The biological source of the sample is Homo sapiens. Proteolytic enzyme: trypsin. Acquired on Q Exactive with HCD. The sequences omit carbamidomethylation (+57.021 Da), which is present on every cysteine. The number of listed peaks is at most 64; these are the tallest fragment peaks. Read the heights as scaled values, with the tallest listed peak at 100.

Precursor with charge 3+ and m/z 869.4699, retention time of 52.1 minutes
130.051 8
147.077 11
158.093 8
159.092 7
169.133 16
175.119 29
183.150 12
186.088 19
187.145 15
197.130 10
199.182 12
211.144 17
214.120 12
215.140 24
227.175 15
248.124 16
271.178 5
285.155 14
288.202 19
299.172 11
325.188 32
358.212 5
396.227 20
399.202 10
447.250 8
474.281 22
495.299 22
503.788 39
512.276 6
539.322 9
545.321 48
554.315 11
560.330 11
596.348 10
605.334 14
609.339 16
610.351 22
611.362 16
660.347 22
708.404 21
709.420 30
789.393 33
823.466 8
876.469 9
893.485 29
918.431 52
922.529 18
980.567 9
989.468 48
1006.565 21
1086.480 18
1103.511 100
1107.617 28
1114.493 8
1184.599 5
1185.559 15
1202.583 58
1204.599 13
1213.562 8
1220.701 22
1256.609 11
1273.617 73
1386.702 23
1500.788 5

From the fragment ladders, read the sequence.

Precursor (3+) at m/z 869.4699: neutral mass 2605.388 Da.

y series (read from the C-terminus; start 19.018, water plus a proton):
y1 175.119: +156.101 = R
y2 288.202: +113.083 = L/I
y3 474.281: +186.079 = W
y4 545.321: +71.040 = A
y5 660.347: +115.026 = D
y6 789.393: +129.046 = E
y7 918.431: +129.038 = E
y8 989.468: +71.037 = A
y9 1103.511: +114.043 = N
y10 1202.583: +99.072 = V
y11 1273.617: +71.034 = A
y12 1386.702: +113.085 = L/I
MH+ minus the last y ion: 1219.69 = a gap (residues unknown)

b series (read from the N-terminus; start 1.007, a proton):
b2 215.140: +214.133 = a gap consistent with L/I + T
b(n) 539.322: +324.182 = a gap (residues unknown)
b(n) 610.351: +71.029 = A
b(n) 709.420: +99.069 = V
b(n) 823.466: +114.046 = N
b(n) 922.529: +99.063 = V
b(n) 1107.617: +185.088 = a gap consistent with A + N, or G + Q
b(n) 1220.701: +113.084 = L/I

Together the steps give <gap 214.133><gap 324.182>AVNV<gap 185.088>LLAVNAEEDAWLR, with each open stretch written as its mass. L is written for L/I.

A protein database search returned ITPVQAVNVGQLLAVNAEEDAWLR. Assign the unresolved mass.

214.133 = IT (calculated 214.132)
324.182 = PVQ (calculated 324.180)
185.088 = GQ (calculated 185.080)
Calculated mass 2605.386 Da; observed 2605.388 Da.

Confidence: confident
Peak assignments:
- y1-17, 158.09
- immonium W, 159.09
- y1, 175.12
- int(GQ), 186.09
- a2, 187.15
- b2-18, 197.13
- int(LL-28), 199.18
- int(VN), 214.12
- b2, 215.14
- int(LL), 227.18
- y2-17, 271.18
- int(AVN), 285.16
- y2, 288.20
- int(VQA), 299.17
- int(PVQ), 325.19
- int(PVQA), 396.23
- int(NVGQ), 399.20
- y3, 474.28
- b5, 539.32
- y4, 545.32
- int(PVQAVN), 609.34
- b6, 610.35
- y5, 660.35
- b7, 709.42
- y6, 789.39
- b8, 823.47
- y7, 918.43
- b9, 922.53
- y8, 989.47
- y9-17, 1086.48
- y9, 1103.51
- b11, 1107.62
- y10-17, 1185.56
- y10, 1202.58
- b12, 1220.70
- y11, 1273.62
- y12, 1386.70